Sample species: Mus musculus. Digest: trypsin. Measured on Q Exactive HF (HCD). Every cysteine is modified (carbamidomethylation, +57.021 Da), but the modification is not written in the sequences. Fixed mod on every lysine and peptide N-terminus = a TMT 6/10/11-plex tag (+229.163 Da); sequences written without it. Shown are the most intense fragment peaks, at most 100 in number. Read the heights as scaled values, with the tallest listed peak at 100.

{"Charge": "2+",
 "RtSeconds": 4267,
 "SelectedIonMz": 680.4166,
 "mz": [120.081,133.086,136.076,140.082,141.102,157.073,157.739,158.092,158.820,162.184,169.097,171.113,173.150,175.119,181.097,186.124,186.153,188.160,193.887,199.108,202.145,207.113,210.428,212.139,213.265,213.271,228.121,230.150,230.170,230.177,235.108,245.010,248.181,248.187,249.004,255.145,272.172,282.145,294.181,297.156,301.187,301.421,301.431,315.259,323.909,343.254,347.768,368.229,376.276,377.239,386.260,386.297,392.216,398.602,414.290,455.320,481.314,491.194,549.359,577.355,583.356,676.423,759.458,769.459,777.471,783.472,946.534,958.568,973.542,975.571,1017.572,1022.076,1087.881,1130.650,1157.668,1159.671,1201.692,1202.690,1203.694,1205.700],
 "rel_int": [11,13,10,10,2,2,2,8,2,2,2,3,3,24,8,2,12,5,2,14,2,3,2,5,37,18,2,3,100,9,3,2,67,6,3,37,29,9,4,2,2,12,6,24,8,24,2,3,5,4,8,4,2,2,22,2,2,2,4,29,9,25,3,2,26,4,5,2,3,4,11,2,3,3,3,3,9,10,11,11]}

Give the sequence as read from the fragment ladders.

The neutral mass calculated from the precursor m/z 680.4166 and charge 2+ is 1358.819 Da.

y ladder, read from the C-terminal end, beginning with water plus a proton (19.018):
y1 175.119: +156.101 = R
y2 272.172: +97.053 = P
y 583.356: +311.184 = unidentified residues
y 783.472: +200.116 = a gap that fits L/I + S, or T + V (order open)
y 946.534: +163.062 = Y
y 1017.572: +71.038 = A
Whole peptide (MH+) minus the last y ion: 342.25 = L/I with the terminal +229.16

b ladder as read from the N-terminus, with a proton (1.007) as the base:
b1 343.254: +342.247 = L/I with the terminal +229.16
b2 414.290: +71.036 = A
b3 577.355: +163.065 = Y
b4 676.423: +99.068 = V
b5 777.471: +101.048 = T
b7 975.571: +198.100 = a gap that fits P + T (order open)
(MH+ - H2O) less the final b ion: 366.24 = unidentified residues

Between the cleavages of b 975.571 and y 272.172, by the precursor mass: 113.09 = L/I

What the steps support is LAYVT[gap 198.100]LPR; they leave the rest open. L stands for leucine or isoleucine, which have the same mass.

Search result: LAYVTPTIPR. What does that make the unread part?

Gap 198.100 -> PT (198.100)
Its calculated mass is 1358.812 Da, and the precursor gives 1358.819.

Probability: 99%
Assignments:
136.076	immonium Y
158.092	y1-NH3
175.119	y1
230.170	whole tag
255.145	y2-NH3
272.172	y2
315.259	a1
343.254	b1
368.229	y3-NH3
386.297	a2
414.290	b2
549.359	a3
577.355	b3
583.356	y5
676.423	b4
759.458	b5-H2O
777.471	b5
783.472	y7
946.534	y8
975.571	b7
1017.572	y9